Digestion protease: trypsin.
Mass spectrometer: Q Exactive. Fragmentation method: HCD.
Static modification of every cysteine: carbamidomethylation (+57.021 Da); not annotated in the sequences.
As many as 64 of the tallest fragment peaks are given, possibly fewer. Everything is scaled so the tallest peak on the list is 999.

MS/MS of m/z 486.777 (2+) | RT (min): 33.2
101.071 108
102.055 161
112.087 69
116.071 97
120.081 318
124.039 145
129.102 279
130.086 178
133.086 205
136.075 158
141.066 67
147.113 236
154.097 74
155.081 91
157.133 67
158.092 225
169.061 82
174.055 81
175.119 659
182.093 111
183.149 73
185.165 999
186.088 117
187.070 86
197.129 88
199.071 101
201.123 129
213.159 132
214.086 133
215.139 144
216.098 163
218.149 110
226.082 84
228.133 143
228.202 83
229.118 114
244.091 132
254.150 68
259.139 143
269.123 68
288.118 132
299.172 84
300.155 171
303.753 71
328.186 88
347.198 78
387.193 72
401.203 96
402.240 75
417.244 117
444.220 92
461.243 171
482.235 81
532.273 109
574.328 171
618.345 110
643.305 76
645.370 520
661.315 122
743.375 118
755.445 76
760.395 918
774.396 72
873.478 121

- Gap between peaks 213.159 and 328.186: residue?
  Taking the difference yields 115.027, in agreement with aspartate (D), residue mass 115.027.

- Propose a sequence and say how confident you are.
  VIDALNATR, 99%

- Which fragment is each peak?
  - 185.165: a2+
- 760.395: y7+
- 175.119: y1+
- 645.370: y6+
- 158.092: y1-NH3+
- 300.155: internal-IDA
- 461.243: y4+
- 574.328: y5+
- 259.139: y2-NH3+
- 228.133: internal-LN
- 213.159: b2+
- 201.123: internal-ID-CO
- 873.478: y8+
- 186.088: internal-NA
- 229.118: internal-ID
- 444.220: y4-NH3+
- 328.186: b3+
- 187.070: internal-DA
- 299.172: internal-ALN
- 112.087: imm(R-NH3)